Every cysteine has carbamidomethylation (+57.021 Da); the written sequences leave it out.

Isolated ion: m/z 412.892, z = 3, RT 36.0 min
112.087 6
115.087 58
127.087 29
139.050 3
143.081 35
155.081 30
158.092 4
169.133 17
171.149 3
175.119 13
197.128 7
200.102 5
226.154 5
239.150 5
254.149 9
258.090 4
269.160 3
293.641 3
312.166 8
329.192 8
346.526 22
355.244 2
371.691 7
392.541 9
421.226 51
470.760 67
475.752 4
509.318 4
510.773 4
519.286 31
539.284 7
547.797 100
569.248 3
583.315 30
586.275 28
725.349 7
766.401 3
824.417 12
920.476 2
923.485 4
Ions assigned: 175.119 (y1 +R) | 329.192 (y3 +PG) | 586.275 (y5 +PC) | 293.641 (y5^2+) | 371.691 (y6^2+ +R) | 421.226 (y7^2+ +V) | 470.760 (y8^2+ +V) | 519.286 (y9^2+ +P) | 346.526 (y9^3+) | 547.797 (y10^2+ +G) | 583.315 (y11^2+ +A) | 143.081 (b2 +AA) | 200.102 (b3 +G) | 158.092 (y1-NH3) | 312.166 (y3-NH3) | 569.248 (y5-NH3) | 725.349 (y6-NH3) | 824.417 (y7-NH3) | 923.485 (y8-NH3) | 510.773 (y9-NH3^2+) | 539.284 (y10-NH3^2+) | 115.087 (a2) | 127.087 (internal GP-CO) | 155.081 (internal GP) | 169.133 (internal PV-CO) | 197.128 (internal PV) | 254.149 (internal GPV) | 258.090 (internal PC) | 355.244 (internal VVR) | 112.087 (R-NH3 immonium)
Top hit: AAGPVVRPCPGR
P(correct): 99%
PTMs: only the fixed ones
Chemical formula: C52H89N19O14S
Backbone bonds with an ion: 9 of 11
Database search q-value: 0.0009
Species: Equus caballus
Neutral mass: 1235.654 Da
Specificity: one end was not made by the enzyme

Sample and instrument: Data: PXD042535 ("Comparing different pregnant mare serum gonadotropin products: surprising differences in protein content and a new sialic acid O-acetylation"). In terms of species, the sample is from Equus caballus. Experimental condition: material: pregnant mare serum gonadotropin product; product: company D. The protease here was trypsin. For these measurements the instrument was Q Exactive.